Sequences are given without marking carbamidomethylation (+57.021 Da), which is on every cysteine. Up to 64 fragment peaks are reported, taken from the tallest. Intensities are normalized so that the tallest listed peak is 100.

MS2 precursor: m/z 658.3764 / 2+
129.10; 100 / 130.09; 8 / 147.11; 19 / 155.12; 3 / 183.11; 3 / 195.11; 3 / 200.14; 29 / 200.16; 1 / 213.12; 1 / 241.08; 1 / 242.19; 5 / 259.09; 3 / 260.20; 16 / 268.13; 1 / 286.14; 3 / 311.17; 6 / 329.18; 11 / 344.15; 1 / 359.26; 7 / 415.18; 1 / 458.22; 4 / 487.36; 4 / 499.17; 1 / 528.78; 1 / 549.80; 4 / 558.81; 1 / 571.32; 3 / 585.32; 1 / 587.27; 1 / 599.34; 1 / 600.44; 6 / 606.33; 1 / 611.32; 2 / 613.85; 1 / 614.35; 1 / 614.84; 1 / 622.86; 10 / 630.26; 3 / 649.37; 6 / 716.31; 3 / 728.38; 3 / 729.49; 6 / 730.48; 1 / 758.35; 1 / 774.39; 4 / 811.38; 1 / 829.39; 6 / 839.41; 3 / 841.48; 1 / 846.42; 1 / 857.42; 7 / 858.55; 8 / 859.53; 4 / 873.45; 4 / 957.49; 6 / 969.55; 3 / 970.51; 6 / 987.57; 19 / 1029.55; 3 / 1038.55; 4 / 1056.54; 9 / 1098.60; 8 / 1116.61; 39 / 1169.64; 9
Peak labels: 147.11 [y1] | 260.20 [y2] | 359.26 [y3] | 487.36 [y4] | 600.44 [y5] | 729.49 [y6] | 987.57 [y8] | 1116.61 [y9] | 558.81 [y9 2+] | 622.86 [y10 2+] | 200.14 [b2] | 329.18 [b3] | 458.22 [b4] | 587.27 [b5] | 716.31 [b6] | 829.39 [b7] | 957.49 [b8] | 1056.54 [b9] | 528.78 [b9 2+] | 1169.64 [b10] | 585.32 [b10 2+] | 129.10 [y1-H2O] | 130.09 [y1-NH3] | 242.19 [y2-H2O] | 969.55 [y8-H2O] | 1098.60 [y9-H2O] | 549.80 [y9-H2O 2+] | 613.85 [y10-H2O 2+] | 614.35 [y10-NH3 2+] | 183.11 [b2-NH3] | 311.17 [b3-H2O] | 811.38 [b7-H2O] | 1038.55 [b9-H2O] | 649.37 [p-H2O 2+] | 241.08 [int(EE-H2O)] | 259.09 [int(EE)]
Potential peptides: {"AKEEEELKVLK": "almost certain, 99%"}
Mods: none; Formula: C58H102N14O20

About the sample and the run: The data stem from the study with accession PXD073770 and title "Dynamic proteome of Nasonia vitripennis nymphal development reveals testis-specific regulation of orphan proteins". The sample material stems from Nasonia vitripennis. Proteins were proteolysed with trypsin. MS instrument: Q Exactive HF.